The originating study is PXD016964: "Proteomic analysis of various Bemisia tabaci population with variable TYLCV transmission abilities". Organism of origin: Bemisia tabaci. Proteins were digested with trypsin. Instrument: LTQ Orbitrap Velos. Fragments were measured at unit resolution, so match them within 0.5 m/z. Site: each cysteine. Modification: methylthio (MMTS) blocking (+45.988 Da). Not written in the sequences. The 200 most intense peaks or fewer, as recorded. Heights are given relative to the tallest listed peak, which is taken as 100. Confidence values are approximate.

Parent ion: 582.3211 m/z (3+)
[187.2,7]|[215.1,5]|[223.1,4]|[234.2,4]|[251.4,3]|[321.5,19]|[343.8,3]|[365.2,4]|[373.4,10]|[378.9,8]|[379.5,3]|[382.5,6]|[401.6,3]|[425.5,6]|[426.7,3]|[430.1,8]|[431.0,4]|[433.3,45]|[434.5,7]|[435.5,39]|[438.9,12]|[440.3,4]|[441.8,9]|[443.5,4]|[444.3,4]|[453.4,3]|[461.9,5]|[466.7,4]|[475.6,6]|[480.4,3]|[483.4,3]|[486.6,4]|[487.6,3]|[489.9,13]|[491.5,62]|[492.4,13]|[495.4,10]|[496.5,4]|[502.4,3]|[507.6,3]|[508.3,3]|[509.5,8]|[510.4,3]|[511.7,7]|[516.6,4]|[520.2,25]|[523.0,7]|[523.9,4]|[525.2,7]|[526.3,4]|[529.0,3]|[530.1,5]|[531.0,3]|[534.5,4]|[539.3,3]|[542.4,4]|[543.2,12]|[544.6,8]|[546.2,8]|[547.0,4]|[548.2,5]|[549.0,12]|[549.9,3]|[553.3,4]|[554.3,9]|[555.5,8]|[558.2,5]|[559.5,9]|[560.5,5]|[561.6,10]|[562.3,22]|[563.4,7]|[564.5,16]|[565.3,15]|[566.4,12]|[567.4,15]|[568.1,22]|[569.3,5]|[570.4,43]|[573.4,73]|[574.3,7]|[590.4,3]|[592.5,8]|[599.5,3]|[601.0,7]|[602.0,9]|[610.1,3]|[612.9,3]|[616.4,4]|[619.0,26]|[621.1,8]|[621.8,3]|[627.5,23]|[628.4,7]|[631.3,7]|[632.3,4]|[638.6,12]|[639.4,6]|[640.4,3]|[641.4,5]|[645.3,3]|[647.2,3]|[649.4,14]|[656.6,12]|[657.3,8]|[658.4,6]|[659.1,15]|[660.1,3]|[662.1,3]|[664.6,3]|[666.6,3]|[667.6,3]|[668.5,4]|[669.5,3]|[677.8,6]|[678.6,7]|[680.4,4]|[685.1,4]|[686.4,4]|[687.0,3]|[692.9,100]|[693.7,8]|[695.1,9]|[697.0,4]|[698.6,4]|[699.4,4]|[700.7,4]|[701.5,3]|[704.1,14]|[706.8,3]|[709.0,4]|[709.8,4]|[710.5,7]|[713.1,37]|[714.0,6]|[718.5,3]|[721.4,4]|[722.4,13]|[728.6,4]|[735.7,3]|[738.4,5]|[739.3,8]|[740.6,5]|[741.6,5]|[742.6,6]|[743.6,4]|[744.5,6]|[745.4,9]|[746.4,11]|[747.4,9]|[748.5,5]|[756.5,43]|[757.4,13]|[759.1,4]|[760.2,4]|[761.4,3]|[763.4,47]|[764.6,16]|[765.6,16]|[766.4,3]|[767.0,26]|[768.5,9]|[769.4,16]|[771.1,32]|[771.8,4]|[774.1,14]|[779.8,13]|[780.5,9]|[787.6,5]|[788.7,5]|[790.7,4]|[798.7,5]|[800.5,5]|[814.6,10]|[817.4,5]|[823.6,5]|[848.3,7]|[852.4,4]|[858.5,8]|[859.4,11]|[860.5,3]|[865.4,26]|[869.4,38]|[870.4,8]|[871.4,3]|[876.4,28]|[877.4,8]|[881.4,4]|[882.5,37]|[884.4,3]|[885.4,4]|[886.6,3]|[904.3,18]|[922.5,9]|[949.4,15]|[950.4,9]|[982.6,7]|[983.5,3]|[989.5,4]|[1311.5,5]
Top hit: VSGEGLNVLINSAGISSK, probability 0.99
Modifications: none
Calculated monoisotopic mass: 1743.9367 Da
Mass error: +2.7 ppm
Intensity explained: 29%
Cleavages seen: 10 of 17
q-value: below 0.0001
From protein: C-factor (BEMITA_LOCUS12832, A0A9P0ANV5)
Residues: 78-95
Organism: Bemisia tabaci
Measured neutral mass: 1743.941 Da
Ion assignments: y2 (234.2); y6 (562.3); y7 (649.4); y8 (763.4); y9 (876.4); y9^2+ (438.9); y10 (989.5); y10^2+ (495.4); y12^2+ (602.0); y16^2+ (779.8); b6 (543.2); b9 (869.4); b9^2+ (435.5); b10 (982.6); b11^2+ (549.0); b14^2+ (656.6); b15^2+ (713.1); y8-18 (745.4); y8-17 (746.4); y16-18^2+ (771.1); b8-17 (739.3); b13-18^2+ (619.0); b15-18^2+ (704.1); y5 or b10^2+ (491.5); b16^2+ or b8 (756.5); y6 iso1 (563.4); y8 iso1 (764.6); b9 iso1 (870.4); y9 iso1 (877.4); b10 iso1 (983.5)